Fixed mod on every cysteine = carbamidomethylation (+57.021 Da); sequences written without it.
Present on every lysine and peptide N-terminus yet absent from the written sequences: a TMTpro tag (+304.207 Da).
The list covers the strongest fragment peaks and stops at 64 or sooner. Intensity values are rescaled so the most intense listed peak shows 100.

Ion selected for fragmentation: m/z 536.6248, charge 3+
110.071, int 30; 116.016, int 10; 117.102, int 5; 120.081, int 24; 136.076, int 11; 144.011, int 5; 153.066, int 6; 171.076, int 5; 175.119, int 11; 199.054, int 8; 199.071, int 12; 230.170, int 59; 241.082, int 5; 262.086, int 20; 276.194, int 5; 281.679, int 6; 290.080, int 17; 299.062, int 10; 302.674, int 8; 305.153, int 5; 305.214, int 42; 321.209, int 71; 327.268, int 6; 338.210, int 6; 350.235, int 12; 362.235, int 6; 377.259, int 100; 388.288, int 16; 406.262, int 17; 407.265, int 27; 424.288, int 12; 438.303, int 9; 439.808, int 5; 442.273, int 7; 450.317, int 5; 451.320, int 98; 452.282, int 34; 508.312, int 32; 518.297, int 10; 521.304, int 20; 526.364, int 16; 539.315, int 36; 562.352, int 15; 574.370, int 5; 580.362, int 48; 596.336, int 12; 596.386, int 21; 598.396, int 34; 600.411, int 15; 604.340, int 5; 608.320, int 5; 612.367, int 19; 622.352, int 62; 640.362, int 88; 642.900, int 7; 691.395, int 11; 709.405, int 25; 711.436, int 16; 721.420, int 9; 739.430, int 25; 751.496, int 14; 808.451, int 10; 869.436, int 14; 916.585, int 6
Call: FSTVCEEK
Chance of being right: 99%
Close rivals: none found
Modifications: only the fixed ones; Theoretical neutral mass: 1606.8522 Da; Precursor error: +0.2 ppm; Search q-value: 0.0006; Taxon: Homo sapiens; Precursor neutral mass: 1606.853 Da
Peak annotations:
- 120.081: immonium F
- 262.086: CE-CO internal
- 281.679: y2-H2O^2
- 290.080: CE internal
- 305.214: intact tag
- 424.288: a1
- 451.320: y1
- 452.282: b1
- 521.304: b2-H2O
- 539.315: b2
- 562.352: y2-H2O
- 580.362: y2
- 612.367: a3
- 622.352: b3-H2O
- 640.362: b3
- 691.395: y3-H2O
- 709.405: y3
- 711.436: a4
- 721.420: b4-H2O
- 739.430: b4
- 869.436: y4

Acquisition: Species sampled: Homo sapiens. The digesting enzyme was trypsin. The mass spectrometer used was Orbitrap Exploris 480, with HCD as the fragmentation method.